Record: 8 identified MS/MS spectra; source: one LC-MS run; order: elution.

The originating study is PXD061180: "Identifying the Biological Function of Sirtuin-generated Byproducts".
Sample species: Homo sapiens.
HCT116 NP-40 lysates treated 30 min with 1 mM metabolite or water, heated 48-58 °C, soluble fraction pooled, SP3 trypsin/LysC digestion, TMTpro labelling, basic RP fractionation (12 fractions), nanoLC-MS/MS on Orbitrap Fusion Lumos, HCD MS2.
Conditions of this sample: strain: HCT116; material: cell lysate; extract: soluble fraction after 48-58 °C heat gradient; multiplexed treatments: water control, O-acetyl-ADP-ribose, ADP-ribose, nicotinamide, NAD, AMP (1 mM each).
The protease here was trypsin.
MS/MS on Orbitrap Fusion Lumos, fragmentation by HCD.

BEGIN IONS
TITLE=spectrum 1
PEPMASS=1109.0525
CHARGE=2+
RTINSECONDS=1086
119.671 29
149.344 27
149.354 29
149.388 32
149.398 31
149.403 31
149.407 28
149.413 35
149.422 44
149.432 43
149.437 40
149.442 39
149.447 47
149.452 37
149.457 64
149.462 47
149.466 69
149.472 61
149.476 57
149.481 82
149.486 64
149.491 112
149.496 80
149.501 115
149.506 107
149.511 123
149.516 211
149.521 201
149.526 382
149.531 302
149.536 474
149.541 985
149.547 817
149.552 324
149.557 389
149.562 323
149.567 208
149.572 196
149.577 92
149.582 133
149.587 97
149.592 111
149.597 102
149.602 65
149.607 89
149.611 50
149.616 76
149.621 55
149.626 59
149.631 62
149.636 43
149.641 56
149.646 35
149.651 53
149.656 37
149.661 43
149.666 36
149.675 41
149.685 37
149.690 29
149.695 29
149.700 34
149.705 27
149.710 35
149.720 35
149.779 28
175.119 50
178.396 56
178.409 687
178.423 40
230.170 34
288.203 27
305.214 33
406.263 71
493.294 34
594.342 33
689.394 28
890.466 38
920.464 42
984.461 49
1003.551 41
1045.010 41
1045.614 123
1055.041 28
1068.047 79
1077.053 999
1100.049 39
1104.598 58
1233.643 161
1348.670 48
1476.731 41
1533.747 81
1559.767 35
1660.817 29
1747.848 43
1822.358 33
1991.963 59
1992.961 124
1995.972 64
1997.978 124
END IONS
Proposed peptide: [TMTpro]-TSTM[Oxidation]QDETLNSSVQSIR
Probability correct: 0.90
Competing matches: none found
Matched intensity: 17% | Order not fixed by the main ion series: N10-S11, S12-S15
Identified fragments: y1 (175.12); y2 (288.20); y6 (689.39); y8 (890.47); y9 (1003.55); y10 (1104.60); y11 (1233.64); y12 (1348.67); y13 (1476.73); b1 (406.26); b2 (493.29); b3 (594.34); b6 (984.46); y14-64 (1559.77); y15-64 (1660.82); y16-64 (1747.85); b6-64 (920.46); p-64^2 (1077.05); p-18^2 (1100.05); intact tag (305.21)

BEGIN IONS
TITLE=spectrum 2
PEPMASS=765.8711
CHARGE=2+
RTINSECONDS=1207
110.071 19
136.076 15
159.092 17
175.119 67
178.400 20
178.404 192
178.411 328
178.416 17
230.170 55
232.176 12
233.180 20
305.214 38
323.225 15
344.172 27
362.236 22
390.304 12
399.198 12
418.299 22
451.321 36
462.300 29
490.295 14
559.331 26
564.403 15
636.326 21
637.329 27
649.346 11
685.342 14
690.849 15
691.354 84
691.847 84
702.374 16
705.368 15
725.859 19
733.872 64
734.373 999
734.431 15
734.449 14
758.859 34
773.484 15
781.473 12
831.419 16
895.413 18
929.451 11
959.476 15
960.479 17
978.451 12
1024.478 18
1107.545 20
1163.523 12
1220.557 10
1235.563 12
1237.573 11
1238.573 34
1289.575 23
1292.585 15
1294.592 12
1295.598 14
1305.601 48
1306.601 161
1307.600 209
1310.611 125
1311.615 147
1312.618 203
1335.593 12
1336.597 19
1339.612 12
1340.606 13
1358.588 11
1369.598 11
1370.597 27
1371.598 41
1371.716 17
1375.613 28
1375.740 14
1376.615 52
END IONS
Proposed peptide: [TMTpro]-GQM[Oxidation]EEQFWR
Probability correct: 0.90
Competing matches: none found
Matched intensity: 10% | Order not fixed by the main ion series: Q6-W8
Identified fragments: y1 (175.12); y4 (636.33); b1 (362.24); b2 (490.30); b3 (637.33); b5 (895.41); y2-17 (344.17); b4-64 (702.37); b5-64 (831.42); b6-64 (959.48); a2 (462.30); p-64^2 (733.87); immonium W (159.09); intact tag (305.21); b6-64 isotope (960.48)

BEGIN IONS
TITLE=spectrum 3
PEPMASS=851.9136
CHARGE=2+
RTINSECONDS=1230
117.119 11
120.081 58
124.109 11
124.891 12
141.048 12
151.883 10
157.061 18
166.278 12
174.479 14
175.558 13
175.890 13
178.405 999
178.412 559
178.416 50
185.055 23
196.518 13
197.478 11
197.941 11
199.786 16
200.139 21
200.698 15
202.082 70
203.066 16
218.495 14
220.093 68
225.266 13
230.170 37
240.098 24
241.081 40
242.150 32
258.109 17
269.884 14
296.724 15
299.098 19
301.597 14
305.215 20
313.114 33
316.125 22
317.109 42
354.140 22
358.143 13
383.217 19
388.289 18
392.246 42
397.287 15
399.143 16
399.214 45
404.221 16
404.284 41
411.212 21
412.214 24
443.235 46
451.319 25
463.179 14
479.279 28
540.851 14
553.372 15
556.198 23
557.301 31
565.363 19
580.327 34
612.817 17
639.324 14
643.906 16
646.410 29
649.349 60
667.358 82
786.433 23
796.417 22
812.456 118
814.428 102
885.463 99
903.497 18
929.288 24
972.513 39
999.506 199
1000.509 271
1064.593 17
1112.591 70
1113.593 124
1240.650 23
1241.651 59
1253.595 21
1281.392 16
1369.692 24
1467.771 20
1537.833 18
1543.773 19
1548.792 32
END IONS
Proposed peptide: [TMTpro]-SSTSFANIQENSN
Probability correct: 0.99
Competing matches: none found
Matched intensity: 25% | Order not fixed by the main ion series: S12-N13
Identified fragments: y2 (220.09); y4 (463.18); b1 (392.25); b2 (479.28); b3 (580.33); b4 (667.36); b5 (814.43); b6 (885.46); b7 (999.51); b8 (1112.59); b9 (1240.65); b10 (1369.69); y2-18 (202.08); y2-17 (203.07); y3-18 (316.13); y3-17 (317.11); b4-18 (649.35); b5-18 (796.42); a5 (786.43); immonium F (120.08); intact tag (305.22)

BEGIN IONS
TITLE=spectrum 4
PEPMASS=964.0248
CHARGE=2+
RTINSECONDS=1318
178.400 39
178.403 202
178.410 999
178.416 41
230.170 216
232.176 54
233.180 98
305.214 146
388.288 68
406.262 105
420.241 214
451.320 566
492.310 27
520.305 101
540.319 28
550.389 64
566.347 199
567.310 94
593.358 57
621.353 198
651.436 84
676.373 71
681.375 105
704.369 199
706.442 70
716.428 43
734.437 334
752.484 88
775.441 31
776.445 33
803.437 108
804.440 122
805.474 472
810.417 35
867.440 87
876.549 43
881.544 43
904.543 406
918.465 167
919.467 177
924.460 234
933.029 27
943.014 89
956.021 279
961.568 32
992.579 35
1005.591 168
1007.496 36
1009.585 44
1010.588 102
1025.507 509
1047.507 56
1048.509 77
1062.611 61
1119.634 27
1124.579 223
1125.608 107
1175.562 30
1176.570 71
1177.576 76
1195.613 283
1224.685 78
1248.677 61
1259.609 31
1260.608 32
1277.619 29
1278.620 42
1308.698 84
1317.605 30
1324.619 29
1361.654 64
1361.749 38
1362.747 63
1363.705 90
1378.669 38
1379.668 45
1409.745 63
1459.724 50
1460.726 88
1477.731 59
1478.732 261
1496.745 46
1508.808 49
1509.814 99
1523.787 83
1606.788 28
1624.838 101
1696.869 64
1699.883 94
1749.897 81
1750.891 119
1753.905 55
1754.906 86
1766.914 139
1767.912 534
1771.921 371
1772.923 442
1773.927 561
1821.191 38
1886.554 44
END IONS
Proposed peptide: [TMTpro]-DFHVDEQTTVK[TMTpro]
Probability correct: 0.90
Competing matches: none found
Matched intensity: 16% | Order not fixed by the main ion series: none
Identified fragments: y1 (451.32); y2 (550.39); y3 (651.44); y4 (752.48); y6 (1009.59); b1 (420.24); b2 (567.31); b3 (704.37); b4 (803.44); b5 (918.47); b6 (1047.51); b7 (1175.56); a3 (676.37); a4 (775.44); intact tag (305.21); b5 isotope (919.47)

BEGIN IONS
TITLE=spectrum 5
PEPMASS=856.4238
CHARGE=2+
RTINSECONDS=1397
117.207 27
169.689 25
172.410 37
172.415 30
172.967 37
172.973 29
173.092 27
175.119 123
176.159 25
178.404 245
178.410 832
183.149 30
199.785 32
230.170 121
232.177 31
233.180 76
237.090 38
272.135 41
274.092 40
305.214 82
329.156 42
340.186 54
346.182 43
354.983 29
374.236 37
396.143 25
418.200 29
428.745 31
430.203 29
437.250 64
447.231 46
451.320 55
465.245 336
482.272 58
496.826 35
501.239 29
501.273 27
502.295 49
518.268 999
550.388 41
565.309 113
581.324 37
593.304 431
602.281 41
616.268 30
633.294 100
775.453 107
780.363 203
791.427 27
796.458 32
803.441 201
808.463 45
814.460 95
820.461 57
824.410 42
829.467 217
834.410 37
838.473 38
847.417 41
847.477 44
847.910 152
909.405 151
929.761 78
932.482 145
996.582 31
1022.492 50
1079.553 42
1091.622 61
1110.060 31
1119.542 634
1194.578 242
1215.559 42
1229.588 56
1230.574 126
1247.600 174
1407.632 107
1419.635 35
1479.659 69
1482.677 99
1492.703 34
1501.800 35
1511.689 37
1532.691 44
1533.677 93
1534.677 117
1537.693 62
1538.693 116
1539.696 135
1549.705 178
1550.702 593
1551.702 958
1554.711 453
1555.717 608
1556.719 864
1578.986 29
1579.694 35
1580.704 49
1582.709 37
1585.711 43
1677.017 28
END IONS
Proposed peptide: [TMTpro]-C[Carbamidomethyl]QPIEFDATGNR
Probability correct: 0.99
Competing matches: none found
Matched intensity: 38% | Order not fixed by the main ion series: G10-N11
Identified fragments: y1 (175.12); y3 (346.18); y4 (447.23); y5 (518.27); y6 (633.29); y7 (780.36); y8 (909.41); y9 (1022.49); y10 (1119.54); y11 (1247.60); b1 (465.25); b2 (593.30); b4 (803.44); b5 (932.48); b6 (1079.55); b7 (1194.58); y2-17 (272.14); y3-17 (329.16); y4-17 (430.20); y5-17 (501.24); y6-17 (616.27); y11-18 (1229.59); y11-17 (1230.57); a1 (437.25); a2 (565.31); p-18^2 (847.42); p-17^2 (847.91); int(PIE) (340.19); int(PIEFD) (602.28); intact tag (305.21)

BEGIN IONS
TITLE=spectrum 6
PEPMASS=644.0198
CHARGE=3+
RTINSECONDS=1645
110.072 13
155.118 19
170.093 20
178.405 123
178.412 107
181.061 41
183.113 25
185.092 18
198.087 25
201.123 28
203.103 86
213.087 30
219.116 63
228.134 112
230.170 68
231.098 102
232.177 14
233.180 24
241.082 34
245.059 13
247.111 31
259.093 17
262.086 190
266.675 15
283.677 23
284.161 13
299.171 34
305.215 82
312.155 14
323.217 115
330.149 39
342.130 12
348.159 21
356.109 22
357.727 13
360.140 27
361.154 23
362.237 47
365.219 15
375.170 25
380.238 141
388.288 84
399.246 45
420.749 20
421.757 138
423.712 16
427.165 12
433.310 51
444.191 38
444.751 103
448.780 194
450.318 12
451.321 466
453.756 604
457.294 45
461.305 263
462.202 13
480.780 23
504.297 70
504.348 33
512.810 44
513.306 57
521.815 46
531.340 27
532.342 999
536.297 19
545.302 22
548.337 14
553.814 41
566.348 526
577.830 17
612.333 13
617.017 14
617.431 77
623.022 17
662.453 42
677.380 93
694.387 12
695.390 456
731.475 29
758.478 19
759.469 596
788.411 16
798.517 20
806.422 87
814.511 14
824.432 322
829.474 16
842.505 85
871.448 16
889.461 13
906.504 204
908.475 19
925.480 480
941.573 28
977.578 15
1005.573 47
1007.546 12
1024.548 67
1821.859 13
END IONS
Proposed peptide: [TMTpro]-GVAINM[Oxidation]VTEEDK[TMTpro]
Probability correct: 0.99
Competing matches: none found
Matched intensity: 68% | Order not fixed by the main ion series: I4-N5
Identified fragments: y1 (451.32); y2 (566.35); y2^2 (283.68); y3 (695.39); y4 (824.43); y5 (925.48); y6 (1024.55); b1 (362.24); b2 (461.31); b3 (532.34); b5 (759.47); b6 (906.50); b7 (1005.57); y2-18 (548.34); y3-18 (677.38); y4-18 (806.42); b6-64 (842.51); b7-64 (941.57); a2 (433.31); a3 (504.35); a5 (731.48); a7 (977.58); int(VT-18) (183.11); int(VT) (201.12); int(TE-28) (203.10); int(TE-18) (213.09); int(M[Oxidation]V-28) (219.12); int(IN) (228.13); int(TE) (231.10); int(EE-18) (241.08); int(M[Oxidation]V) (247.11); int(EE) (259.09); int(NM[Oxidation]) (262.09); int(AIN) (299.17); int(M[Oxidation]VT-18) (330.15); int(TEE-18) (342.13); int(M[Oxidation]VT) (348.16); int(TEE) (360.14); int(NM[Oxidation]V) (361.15); int(INM[Oxidation]) (375.17); int(NM[Oxidation]VT) (462.20); intact tag (305.22)

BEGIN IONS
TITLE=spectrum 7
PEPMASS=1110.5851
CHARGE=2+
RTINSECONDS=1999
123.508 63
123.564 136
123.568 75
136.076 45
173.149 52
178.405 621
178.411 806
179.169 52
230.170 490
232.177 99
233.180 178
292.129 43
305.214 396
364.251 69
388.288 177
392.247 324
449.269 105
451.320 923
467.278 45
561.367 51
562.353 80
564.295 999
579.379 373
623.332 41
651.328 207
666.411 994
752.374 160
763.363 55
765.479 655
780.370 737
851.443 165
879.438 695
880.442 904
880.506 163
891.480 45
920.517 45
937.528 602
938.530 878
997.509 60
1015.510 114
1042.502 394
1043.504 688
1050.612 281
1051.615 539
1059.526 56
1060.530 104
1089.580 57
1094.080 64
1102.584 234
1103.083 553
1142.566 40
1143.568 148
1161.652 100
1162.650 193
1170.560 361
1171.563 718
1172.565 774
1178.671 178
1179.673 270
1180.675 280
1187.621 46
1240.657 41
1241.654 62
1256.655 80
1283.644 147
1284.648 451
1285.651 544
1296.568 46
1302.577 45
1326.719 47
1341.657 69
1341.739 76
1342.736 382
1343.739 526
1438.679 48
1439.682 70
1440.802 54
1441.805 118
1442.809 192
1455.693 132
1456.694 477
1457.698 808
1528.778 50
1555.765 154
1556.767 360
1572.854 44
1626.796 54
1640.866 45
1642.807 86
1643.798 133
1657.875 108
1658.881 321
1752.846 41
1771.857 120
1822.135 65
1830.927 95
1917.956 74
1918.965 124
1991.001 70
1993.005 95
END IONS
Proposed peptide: [TMTpro]-SGDSEVYQLGDVSQK[TMTpro]
Probability correct: 0.99
Competing matches: none found
Matched intensity: 38% | Order not fixed by the main ion series: none
Identified fragments: y1 (451.32); y2 (579.38); y3 (666.41); y4 (765.48); y5 (880.51); y6 (937.53); y7 (1050.61); y8 (1178.67); y9 (1341.74); y10 (1440.80); b1 (392.25); b2 (449.27); b3 (564.30); b4 (651.33); b5 (780.37); b6 (879.44); b7 (1042.50); b8 (1170.56); b9 (1283.64); b11 (1455.69); y2-18 (561.37); y2-17 (562.35); y8-17 (1161.65); b11-17 (1438.68); a1 (364.25); a4 (623.33); a5 (752.37); a6 (851.44); a8 (1142.57); immonium Y (136.08); intact tag (305.21); b11-17 isotope (1439.68)

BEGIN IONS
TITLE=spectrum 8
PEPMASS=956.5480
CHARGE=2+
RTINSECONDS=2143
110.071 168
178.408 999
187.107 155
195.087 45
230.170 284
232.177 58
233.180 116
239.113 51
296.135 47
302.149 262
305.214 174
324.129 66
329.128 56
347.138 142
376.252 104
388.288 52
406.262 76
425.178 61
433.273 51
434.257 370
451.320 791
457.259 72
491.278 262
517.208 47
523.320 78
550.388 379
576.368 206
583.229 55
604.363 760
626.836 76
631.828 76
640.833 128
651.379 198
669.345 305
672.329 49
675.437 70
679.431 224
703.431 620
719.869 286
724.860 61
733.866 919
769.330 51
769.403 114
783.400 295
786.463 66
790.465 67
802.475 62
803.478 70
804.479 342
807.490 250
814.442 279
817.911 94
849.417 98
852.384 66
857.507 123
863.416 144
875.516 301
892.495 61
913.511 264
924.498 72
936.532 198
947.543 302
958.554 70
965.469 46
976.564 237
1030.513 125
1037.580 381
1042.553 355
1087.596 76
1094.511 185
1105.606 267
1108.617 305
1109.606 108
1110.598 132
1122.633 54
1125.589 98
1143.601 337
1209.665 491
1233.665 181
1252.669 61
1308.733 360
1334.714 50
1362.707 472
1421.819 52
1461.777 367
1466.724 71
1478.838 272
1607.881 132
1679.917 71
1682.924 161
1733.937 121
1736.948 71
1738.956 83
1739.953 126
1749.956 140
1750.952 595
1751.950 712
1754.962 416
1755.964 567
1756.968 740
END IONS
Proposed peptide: [TMTpro]-EGIVTATEQEVK[TMTpro]
Probability correct: 0.99
Competing matches: none found
Matched intensity: 43% | Order not fixed by the main ion series: none
Identified fragments: y1 (451.32); y2 (550.39); y3 (679.43); y4 (807.49); y5 (936.53); y6 (1037.58); y7 (1108.62); y8 (1209.67); y9 (1308.73); y10 (1421.82); y11 (1478.84); b1 (434.26); b2 (491.28); b3 (604.36); b4 (703.43); b5 (804.48); b6 (875.52); b7 (976.56); b8 (1105.61); b9 (1233.67); b10 (1362.71); b11 (1461.78); y4-17 (790.47); b5-18 (786.46); b6-18 (857.51); b7-18 (958.55); b8-18 (1087.60); a1 (406.26); a3 (576.37); a4 (675.44); a10 (1334.71); p-18^2 (947.54); intact tag (305.21)